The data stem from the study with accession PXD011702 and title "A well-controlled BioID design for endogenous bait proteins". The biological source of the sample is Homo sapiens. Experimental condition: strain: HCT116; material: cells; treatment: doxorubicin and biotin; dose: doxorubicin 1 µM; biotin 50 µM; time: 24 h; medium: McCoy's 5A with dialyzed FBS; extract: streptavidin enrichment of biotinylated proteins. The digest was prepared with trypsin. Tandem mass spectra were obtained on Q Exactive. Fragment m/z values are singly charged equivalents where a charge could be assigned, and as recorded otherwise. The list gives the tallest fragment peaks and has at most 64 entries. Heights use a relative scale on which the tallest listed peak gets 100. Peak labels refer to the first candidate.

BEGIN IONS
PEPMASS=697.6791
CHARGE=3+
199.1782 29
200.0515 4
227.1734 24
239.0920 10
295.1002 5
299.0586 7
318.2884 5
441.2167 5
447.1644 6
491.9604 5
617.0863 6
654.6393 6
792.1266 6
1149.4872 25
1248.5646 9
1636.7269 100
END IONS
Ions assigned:
mz,ion
441.2167,y3
1149.4872,y9
1248.5646,y10
1636.7269,y14
227.1734,b2
199.1782,a2
Leading candidate: LLLDPGSFVESDMFVEHR
Conf.: 0.90
Alternatives: none close
Chemical formula: C94H143N23O29S
Share of listed intensity explained: 77%
Bond coverage: 5 of 17
Termini: one end was not made by the enzyme
Residues the ladder does not order: L3-D4, P5-F8, E10-V15, E16-R18